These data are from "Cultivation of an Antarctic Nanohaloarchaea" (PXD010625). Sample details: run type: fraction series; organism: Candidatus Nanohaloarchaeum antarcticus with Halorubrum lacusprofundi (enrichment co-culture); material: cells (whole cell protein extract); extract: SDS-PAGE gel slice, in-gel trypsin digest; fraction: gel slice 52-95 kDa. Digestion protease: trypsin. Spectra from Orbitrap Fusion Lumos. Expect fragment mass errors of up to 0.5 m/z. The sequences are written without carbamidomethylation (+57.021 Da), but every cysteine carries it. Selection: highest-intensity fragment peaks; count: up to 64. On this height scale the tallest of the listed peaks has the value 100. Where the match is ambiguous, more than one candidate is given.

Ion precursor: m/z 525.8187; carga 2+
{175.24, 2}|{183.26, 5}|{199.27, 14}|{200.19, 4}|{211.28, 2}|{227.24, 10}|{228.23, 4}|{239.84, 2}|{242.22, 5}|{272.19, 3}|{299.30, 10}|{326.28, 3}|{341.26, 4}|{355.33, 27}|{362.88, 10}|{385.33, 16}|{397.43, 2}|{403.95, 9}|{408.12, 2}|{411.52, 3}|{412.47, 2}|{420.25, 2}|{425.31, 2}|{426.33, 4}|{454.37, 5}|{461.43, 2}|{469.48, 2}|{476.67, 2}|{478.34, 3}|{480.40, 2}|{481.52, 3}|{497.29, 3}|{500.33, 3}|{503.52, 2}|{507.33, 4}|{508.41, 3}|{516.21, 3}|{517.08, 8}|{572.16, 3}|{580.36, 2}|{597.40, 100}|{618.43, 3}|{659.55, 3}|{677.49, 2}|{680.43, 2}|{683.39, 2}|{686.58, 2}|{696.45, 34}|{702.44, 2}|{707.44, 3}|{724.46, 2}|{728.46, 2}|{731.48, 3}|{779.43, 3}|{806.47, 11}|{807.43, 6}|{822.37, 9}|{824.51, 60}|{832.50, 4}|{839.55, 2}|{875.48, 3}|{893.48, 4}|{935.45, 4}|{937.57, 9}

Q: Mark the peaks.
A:
175.24: y1
272.19: y2
385.33: y3
500.33: y4
597.40: y5
299.30: y5^2
696.45: y6
824.51: y7
937.57: y8
227.24: b2
355.33: b3
454.37: b4
779.43: b7
580.36: y5-NH3
806.47: y7-H2O
403.95: y7-H2O^2
199.27: a2
426.33: a4
517.08: precursor-H2O^2

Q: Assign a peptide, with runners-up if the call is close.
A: ILQVPDIPR
How sure: very high, 99%